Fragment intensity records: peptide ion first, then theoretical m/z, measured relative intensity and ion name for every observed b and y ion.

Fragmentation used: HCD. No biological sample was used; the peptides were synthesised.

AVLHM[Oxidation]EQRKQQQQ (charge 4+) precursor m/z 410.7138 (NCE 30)
147.076/839 "y1"
171.113/599 "b2"
211.132/10 "b4²⁺"
275.135/80 "y2"
284.197/10 "b3"
403.194/40 "y3"
408.228/30 "y6²⁺"
452.886/999 "y10³⁺"
455.907/20 "b11³⁺"
472.257/220 "y7²⁺"
490.581/899 "y11³⁺"
491.250/370 "b8²⁺"
498.593/20 "b12³⁺"
523.604/220 "y12³⁺"
536.778/110 "y8²⁺"
568.291/30 "b5"
610.296/629 "y9²⁺"
619.327/30 "b10²⁺"
678.826/549 "y10²⁺"
683.356/50 "b11²⁺"
735.368/70 "y11²⁺"
815.448/20 "y6"
1072.549/20 "y8"

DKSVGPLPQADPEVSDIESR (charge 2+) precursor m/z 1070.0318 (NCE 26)
697.388/285 "b7"
855.421/285 "y16²⁺"
1012.518/285 "y19²⁺"
1031.500/999 "y9"
1108.563/714 "b11"
1442.676/285 "y13"

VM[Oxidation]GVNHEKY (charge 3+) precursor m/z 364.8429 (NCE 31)
182.081/999 "y1"
247.111/125 "b2"
288.642/166 "y4²⁺"
304.133/395 "b3"
310.176/541 "y2"
327.655/42 "b6²⁺"
345.664/291 "y5²⁺"
395.198/291 "y6²⁺"
403.201/62 "b4"
423.709/583 "y7²⁺"
439.219/270 "y3"
456.224/146 "b8²⁺"
497.227/291 "y8²⁺"
517.244/21 "b5"
576.278/312 "y4"
654.303/42 "b6"
690.321/416 "y5"
789.389/62 "y6"
846.410/166 "y7"

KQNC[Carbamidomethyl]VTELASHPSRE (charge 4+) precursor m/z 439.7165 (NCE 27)
148.060/250 "y1"
244.627/30 "y4²⁺"
257.161/20 "b2"
266.121/70 "b4²⁺"
313.156/60 "y5²⁺"
315.655/30 "b5²⁺"
356.672/90 "y6²⁺"
366.179/140 "b6²⁺"
371.204/70 "b3"
376.188/20 "y10³⁺"
391.194/30 "y3"
392.191/220 "y7²⁺"
430.700/60 "b7²⁺"
448.733/440 "y8²⁺"
488.246/430 "y4"
513.254/340 "y9²⁺"
531.234/410 "b4"
563.778/999 "y10²⁺"
625.305/80 "y5"
630.303/90 "b5"
712.337/130 "y6"
731.350/20 "b6"
783.374/130 "y7"
860.393/30 "b7"
896.458/60 "y8"